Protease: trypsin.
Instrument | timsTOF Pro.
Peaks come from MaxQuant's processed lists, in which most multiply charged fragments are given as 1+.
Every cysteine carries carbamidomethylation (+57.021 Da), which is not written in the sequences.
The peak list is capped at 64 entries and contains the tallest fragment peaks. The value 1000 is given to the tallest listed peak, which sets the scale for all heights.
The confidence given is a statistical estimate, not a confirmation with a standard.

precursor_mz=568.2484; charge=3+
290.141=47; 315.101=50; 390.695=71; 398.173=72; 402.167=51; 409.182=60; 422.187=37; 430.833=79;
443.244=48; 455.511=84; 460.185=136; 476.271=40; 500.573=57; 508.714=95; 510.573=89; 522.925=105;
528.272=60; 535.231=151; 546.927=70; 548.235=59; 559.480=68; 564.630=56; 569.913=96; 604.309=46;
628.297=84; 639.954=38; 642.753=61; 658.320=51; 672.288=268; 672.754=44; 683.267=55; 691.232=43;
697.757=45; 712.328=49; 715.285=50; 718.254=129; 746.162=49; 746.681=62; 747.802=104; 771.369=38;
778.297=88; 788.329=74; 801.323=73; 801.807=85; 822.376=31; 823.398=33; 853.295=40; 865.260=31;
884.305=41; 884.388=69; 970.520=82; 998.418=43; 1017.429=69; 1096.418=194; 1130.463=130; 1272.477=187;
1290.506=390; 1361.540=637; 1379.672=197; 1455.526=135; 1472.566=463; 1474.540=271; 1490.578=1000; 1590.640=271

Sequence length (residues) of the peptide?
Its length is 14 residues.

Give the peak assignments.
- y2, 290.141
- internal VEAC, 460.185
- y8 2+, 508.714
- y4, 535.231
- y5, 672.288
- y11-NH3 2+, 672.754
- y8-H2O, 998.418
- y9, 1130.463
- y10-H2O, 1272.477
- y10, 1290.506
- y11, 1361.540
- y12-H2O, 1472.566
- y12, 1490.578

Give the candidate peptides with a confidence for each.
1. LVEACNDQTHNMDR	99%